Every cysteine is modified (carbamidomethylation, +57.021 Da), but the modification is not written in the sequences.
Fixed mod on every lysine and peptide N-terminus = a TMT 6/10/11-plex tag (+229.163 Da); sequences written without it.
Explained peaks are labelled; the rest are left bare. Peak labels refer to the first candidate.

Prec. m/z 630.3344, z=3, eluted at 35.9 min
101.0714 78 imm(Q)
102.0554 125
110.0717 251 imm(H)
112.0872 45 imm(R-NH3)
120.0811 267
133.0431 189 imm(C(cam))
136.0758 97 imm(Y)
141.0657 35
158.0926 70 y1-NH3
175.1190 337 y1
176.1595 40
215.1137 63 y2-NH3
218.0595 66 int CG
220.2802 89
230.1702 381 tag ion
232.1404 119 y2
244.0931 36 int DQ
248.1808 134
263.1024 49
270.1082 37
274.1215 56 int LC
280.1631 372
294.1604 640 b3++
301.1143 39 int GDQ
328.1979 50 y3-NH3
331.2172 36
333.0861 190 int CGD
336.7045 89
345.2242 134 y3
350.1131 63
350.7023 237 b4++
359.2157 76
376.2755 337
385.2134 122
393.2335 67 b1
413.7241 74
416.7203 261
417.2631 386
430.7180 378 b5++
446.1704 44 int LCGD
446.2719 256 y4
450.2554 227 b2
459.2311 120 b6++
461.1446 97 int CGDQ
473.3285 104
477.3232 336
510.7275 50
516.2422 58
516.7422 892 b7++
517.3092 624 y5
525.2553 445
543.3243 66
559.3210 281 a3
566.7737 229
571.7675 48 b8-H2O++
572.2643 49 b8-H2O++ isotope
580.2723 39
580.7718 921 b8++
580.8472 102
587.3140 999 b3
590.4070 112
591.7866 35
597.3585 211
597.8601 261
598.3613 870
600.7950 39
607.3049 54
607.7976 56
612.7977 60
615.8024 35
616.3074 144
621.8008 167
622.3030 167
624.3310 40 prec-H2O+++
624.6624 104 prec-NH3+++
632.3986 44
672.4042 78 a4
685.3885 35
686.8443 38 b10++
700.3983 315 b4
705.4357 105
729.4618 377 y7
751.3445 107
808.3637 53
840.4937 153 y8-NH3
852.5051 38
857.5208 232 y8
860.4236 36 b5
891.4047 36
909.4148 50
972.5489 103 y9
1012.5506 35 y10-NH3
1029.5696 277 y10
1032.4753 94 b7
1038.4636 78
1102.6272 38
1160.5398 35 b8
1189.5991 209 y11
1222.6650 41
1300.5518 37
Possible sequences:
1. YGHLCGDQVLATLGR (confident)
Modifications: only the fixed ones | Chemical formula: C79[13C]4H134N23[15N]O24S | Precursor error: -0.8 ppm | Matched intensity: 60% | Bond coverage: 13 of 14 | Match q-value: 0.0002 | Protein match: diguanylate cyclase (DQK91_20835, A0A6P1ZAX4) | Protein positions: 172-186 | Organism: Oceanidesulfovibrio marinus | Measured neutral mass: 1887.981 Da | Order taken from the database: V9-L10

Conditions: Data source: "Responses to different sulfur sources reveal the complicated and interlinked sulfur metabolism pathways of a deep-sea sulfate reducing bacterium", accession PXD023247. The sample material stems from Oceanidesulfovibrio marinus. The sample: run type: fraction series; strain: CS1; material: cells. Proteolysis: trypsin. Instrument used: Q Exactive Plus. Fragmentation used: HCD.